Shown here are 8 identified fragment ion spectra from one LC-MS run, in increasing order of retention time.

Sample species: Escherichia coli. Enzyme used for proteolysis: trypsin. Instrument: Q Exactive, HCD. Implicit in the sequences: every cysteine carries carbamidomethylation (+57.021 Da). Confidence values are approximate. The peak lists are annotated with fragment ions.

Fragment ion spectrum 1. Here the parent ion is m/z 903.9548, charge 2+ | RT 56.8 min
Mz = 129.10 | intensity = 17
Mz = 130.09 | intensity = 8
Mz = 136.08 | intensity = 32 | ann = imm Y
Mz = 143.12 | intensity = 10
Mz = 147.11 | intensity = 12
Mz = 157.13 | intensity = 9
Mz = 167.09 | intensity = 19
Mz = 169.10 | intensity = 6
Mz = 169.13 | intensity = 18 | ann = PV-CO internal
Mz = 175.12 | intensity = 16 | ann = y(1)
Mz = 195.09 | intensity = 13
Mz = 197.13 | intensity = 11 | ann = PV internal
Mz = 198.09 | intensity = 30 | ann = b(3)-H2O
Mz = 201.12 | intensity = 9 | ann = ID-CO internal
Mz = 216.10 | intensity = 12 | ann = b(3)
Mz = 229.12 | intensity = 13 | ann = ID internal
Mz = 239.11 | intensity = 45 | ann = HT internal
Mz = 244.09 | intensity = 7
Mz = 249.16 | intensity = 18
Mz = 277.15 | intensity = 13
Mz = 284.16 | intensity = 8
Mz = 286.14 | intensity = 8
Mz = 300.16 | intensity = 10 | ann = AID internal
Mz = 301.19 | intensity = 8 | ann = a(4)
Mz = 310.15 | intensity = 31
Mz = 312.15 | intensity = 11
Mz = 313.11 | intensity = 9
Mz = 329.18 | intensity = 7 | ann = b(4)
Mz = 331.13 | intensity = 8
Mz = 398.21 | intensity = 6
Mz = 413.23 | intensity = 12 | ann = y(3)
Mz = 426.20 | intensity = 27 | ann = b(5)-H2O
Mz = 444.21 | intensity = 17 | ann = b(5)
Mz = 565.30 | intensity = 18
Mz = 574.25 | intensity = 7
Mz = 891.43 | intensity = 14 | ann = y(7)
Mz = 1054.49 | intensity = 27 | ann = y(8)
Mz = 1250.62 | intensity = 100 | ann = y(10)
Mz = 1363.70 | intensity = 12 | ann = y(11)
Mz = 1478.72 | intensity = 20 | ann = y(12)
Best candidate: GSAIDLPVYSYVEHTR - confident, 99%
Precursor error: +0.1 ppm; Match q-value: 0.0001; Source protein: Uridine kinase (udk, P0A8F6); Species: Escherichia coli; Observed mass: 1805.895 Da

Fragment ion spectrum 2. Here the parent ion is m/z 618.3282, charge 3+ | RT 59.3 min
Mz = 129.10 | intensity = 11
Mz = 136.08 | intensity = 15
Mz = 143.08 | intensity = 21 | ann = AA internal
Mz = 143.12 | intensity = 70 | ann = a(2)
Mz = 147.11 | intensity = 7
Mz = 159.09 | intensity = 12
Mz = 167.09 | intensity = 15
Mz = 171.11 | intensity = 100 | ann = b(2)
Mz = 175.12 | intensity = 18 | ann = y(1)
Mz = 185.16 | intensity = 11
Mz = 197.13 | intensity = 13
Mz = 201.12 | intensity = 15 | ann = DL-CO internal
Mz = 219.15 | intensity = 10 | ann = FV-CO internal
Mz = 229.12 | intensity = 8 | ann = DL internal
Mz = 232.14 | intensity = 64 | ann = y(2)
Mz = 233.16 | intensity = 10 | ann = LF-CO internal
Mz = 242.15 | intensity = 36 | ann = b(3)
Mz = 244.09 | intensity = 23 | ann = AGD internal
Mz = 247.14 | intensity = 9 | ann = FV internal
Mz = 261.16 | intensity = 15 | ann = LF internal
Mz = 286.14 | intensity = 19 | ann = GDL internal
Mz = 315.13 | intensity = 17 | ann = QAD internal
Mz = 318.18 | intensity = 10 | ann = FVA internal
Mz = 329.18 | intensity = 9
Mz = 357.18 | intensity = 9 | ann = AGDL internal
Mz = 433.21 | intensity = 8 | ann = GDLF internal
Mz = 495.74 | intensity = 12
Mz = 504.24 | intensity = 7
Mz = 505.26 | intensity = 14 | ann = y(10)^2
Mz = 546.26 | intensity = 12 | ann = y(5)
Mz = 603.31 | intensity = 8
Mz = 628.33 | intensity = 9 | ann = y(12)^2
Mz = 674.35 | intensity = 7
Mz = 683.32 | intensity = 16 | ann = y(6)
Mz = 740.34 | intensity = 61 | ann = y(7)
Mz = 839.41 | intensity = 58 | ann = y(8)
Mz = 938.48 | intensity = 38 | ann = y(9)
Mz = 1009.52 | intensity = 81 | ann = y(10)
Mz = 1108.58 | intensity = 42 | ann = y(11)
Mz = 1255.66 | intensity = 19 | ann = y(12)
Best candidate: VAAAGDLFVAVVGHQADGR - confident, 99%
Precursor error: +2.0 ppm; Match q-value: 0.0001; Source protein: UDP-N-acetylmuramoyl-L-alanyl-D-glutamate--2,6-diaminopimelate ligase (murE, Q8X9Z2); Species: Escherichia coli; Observed mass: 1851.963 Da

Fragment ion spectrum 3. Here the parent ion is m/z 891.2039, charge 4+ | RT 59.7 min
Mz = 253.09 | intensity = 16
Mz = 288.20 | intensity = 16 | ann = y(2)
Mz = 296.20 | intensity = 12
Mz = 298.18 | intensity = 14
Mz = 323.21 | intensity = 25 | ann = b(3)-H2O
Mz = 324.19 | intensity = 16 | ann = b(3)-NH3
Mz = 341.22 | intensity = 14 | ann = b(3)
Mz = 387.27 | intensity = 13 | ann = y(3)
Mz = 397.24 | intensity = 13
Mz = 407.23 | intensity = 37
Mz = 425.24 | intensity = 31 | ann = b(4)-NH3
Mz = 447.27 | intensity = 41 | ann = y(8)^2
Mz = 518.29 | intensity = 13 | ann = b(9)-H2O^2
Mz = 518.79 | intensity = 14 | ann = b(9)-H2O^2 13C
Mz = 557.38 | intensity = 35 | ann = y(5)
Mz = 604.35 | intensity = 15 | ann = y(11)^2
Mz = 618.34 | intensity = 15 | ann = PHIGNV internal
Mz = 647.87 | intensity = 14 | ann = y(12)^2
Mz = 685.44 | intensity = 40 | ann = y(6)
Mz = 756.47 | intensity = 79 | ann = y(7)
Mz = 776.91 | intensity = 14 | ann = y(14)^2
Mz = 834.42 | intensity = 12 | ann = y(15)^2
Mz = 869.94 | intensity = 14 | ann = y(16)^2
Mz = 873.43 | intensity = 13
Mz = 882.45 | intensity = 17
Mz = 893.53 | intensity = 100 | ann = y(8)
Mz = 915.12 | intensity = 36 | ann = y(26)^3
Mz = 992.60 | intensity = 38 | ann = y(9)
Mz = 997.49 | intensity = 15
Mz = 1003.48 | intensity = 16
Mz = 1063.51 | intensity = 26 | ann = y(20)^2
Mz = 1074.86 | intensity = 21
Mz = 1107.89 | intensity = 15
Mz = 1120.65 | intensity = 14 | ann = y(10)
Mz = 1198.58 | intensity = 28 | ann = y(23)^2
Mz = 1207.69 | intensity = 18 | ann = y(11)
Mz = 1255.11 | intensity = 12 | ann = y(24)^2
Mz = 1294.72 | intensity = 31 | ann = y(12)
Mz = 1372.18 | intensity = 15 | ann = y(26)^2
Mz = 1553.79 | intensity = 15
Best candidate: QIVTLTYPHIGNVGTNDADEESSQVHAQGLVIR - confident, 99%
Precursor error: +0.2 ppm; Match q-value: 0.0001; Source protein: Carbamoyl phosphate synthase small chain (carA, P0A6F2); Species: Escherichia coli; Observed mass: 3560.786 Da

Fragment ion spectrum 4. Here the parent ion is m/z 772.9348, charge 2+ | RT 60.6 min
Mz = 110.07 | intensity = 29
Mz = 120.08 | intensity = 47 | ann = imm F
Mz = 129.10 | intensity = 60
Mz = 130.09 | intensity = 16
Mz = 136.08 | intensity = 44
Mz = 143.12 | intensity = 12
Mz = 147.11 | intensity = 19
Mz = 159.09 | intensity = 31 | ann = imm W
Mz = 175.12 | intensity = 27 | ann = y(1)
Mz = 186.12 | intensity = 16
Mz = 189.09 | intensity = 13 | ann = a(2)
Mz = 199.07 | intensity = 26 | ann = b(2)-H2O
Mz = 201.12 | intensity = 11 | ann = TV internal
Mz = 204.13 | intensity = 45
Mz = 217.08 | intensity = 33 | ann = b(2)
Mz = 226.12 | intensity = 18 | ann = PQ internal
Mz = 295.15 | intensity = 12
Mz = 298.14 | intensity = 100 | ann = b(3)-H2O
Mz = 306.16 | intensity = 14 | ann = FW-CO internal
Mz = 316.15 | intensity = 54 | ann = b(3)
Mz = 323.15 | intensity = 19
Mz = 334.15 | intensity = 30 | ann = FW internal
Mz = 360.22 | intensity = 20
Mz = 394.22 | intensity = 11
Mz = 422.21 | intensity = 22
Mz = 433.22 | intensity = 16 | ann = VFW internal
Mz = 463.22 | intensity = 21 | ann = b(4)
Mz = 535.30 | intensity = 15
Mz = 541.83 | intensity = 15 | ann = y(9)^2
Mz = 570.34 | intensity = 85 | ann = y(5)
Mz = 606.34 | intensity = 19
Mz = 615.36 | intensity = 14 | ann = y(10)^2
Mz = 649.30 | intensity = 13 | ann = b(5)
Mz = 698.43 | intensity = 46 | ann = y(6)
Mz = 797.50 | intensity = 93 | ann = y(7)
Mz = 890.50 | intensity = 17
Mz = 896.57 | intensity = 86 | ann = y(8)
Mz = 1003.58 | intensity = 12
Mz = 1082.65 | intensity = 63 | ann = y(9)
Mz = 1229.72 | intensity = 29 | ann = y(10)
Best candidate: DTVFWVVKPQIGR - confident, 99%
Precursor error: +2.6 ppm; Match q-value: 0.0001; Source protein: Intermembrane transport protein PqiB (pqiB, P43671); Species: Escherichia coli; Observed mass: 1543.855 Da

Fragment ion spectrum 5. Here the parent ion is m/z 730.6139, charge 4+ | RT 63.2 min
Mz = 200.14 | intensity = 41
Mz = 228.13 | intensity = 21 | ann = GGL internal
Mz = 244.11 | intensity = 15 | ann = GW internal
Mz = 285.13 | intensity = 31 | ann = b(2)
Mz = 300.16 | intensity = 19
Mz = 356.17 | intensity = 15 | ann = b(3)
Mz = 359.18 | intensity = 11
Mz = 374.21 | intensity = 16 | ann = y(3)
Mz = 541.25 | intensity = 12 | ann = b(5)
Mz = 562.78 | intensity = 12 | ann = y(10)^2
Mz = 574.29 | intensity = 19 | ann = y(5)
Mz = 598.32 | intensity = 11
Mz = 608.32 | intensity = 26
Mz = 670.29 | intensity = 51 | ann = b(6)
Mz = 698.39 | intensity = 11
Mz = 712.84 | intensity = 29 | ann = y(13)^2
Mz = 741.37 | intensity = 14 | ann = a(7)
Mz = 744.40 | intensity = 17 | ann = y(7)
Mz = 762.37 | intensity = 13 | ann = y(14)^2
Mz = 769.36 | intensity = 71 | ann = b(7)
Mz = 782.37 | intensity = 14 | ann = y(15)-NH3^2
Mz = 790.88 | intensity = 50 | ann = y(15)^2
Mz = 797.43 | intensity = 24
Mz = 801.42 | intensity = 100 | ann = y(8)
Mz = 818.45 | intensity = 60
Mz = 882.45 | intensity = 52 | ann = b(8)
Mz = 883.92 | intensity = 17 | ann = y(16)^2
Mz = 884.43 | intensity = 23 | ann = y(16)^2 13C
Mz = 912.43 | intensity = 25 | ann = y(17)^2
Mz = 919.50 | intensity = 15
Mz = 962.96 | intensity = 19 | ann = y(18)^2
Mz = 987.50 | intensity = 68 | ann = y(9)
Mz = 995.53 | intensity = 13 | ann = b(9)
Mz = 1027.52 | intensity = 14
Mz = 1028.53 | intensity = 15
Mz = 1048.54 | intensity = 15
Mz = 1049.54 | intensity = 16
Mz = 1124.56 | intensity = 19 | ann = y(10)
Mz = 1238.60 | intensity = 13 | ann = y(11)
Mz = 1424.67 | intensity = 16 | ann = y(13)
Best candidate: FHAGQEVLLTGWGVGENHWGGLAEQAR - confident, 99%
Precursor error: +1.8 ppm; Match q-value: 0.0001; Source protein: Probable acrylyl-CoA reductase AcuI (acuI, P26646); Species: Escherichia coli; Observed mass: 2918.426 Da

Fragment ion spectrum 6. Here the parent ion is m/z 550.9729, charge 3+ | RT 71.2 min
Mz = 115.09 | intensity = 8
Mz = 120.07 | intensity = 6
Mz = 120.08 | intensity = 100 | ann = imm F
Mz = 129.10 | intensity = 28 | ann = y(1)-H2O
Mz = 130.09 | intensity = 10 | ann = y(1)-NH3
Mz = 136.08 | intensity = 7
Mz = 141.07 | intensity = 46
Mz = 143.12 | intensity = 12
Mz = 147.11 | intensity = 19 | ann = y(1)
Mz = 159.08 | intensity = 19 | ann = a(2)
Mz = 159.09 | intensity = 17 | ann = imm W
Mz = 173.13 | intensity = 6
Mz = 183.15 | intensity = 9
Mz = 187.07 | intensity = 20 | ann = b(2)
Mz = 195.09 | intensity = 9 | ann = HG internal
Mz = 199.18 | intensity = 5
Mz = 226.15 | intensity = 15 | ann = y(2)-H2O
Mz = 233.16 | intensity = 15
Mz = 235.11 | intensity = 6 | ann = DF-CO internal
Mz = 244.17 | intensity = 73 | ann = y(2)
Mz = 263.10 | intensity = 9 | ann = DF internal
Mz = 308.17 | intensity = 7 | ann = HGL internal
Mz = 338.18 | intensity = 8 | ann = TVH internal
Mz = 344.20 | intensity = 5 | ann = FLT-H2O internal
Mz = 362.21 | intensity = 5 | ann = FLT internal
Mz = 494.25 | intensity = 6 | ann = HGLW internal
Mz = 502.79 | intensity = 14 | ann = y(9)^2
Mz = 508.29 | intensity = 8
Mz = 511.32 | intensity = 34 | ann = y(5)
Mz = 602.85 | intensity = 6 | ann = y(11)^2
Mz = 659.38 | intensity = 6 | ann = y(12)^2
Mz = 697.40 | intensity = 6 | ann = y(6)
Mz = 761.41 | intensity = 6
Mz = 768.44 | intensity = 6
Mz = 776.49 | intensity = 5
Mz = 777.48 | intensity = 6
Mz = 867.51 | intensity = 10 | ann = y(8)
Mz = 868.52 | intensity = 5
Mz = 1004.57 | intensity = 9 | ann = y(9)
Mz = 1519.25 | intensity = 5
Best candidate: ADFLTVHGLWPGLPK - confident, 99%
Precursor error: +2.4 ppm; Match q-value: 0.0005; Source protein: Ribonuclease I (rna, P21338); Species: Escherichia coli; Observed mass: 1649.897 Da

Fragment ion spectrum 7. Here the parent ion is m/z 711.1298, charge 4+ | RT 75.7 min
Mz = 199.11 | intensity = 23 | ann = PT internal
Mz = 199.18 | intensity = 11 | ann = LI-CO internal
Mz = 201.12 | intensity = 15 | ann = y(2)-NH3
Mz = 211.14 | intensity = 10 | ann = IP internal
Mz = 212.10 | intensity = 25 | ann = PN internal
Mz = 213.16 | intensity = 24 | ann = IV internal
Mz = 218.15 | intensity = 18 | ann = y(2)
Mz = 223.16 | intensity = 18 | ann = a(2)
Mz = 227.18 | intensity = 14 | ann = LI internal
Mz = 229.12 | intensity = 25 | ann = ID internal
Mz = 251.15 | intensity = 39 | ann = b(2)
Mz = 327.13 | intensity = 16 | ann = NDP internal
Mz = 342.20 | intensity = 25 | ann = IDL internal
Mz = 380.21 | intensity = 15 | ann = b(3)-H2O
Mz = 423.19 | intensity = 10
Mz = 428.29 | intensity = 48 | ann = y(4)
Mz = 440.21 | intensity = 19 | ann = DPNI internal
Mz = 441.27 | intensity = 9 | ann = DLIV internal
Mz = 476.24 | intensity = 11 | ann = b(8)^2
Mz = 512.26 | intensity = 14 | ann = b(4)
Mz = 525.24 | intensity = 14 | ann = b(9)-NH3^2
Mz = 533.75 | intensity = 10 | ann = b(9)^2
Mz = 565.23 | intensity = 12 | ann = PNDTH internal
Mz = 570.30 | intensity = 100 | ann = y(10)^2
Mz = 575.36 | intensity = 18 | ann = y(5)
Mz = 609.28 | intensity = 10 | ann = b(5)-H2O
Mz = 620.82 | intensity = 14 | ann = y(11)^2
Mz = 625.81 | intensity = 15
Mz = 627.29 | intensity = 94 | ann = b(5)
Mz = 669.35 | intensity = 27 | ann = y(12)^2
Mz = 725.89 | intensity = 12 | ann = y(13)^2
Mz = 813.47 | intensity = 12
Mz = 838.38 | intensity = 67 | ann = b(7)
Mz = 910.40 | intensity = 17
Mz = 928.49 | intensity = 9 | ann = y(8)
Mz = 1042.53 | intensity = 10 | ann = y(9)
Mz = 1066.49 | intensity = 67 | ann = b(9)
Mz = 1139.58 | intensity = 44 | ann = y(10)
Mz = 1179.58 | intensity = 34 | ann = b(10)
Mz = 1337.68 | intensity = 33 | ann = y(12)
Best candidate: HLFNDPNIDLIVIPTPNDTHFPLAK - confident, 99%
Precursor error: +1.4 ppm; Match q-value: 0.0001; Source protein: Uncharacterized oxidoreductase YdgJ (ydgJ, P77376); Species: Escherichia coli; Observed mass: 2840.490 Da

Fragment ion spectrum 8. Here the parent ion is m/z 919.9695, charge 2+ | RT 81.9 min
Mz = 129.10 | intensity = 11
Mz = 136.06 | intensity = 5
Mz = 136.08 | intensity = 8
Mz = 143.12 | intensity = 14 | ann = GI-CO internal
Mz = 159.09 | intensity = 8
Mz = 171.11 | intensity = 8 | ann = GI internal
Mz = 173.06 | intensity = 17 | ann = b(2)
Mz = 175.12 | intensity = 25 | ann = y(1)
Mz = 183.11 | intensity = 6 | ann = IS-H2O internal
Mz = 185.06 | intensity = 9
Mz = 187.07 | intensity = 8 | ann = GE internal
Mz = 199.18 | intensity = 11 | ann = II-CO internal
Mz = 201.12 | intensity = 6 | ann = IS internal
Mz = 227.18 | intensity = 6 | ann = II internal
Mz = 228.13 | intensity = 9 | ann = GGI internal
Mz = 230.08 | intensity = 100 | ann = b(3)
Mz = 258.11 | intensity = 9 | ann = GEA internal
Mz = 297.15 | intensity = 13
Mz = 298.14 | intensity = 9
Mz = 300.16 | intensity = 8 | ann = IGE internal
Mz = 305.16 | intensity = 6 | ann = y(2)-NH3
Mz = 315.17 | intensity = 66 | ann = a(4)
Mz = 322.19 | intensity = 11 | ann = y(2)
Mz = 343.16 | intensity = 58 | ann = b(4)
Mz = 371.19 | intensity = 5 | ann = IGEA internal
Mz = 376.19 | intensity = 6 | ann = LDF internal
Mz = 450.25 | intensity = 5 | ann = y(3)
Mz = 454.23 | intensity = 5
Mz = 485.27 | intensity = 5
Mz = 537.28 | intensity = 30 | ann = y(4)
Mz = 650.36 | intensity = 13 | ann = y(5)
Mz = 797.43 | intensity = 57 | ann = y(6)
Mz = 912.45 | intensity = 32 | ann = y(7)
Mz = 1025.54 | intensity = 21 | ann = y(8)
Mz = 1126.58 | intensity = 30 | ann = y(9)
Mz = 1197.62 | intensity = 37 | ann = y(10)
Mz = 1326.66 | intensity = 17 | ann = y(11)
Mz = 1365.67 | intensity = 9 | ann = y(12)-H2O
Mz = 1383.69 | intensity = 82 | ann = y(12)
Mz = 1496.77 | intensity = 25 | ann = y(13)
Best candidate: DGGIIGEATLDFISQFR - confident, 99%
Precursor error: +1.9 ppm; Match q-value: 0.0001; Source protein: Glycerol-3-phosphate regulon repressor (glpR, P0ACL0); Species: Escherichia coli; Observed mass: 1837.924 Da